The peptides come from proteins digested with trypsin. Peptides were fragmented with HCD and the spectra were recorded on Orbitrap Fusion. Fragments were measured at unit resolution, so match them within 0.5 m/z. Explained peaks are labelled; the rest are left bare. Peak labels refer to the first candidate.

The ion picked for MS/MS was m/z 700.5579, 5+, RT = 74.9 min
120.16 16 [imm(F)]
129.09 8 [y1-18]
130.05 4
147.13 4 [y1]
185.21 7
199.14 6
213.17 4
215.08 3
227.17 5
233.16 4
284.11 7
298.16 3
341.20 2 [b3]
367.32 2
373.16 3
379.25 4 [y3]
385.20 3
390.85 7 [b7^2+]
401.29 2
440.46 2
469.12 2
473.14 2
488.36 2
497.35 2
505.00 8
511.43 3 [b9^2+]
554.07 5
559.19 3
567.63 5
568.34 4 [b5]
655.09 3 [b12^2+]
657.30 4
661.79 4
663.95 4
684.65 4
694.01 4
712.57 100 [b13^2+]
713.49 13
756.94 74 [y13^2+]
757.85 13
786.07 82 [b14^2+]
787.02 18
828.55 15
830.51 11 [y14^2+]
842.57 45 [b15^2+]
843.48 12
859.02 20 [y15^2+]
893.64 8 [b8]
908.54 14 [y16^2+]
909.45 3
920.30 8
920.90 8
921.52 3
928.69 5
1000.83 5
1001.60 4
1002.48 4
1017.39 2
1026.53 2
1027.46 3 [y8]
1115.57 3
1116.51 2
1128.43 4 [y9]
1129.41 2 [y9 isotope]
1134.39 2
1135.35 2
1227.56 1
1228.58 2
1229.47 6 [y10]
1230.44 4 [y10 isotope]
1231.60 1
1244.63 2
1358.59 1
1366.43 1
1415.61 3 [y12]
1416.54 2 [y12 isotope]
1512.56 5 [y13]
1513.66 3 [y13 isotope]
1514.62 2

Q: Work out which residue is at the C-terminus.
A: Residue: lysine (K).

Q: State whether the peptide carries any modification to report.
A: No modifications to list.

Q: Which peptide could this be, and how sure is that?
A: LRAARPDIQISSDFIVGFPGETTEDFEKTMK
Estimated confidence: 0.99

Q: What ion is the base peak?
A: The signal at m/z 712.57 is annotated b13^2+: the first 13 residues (LRAARPDIQISSD), charge 2+.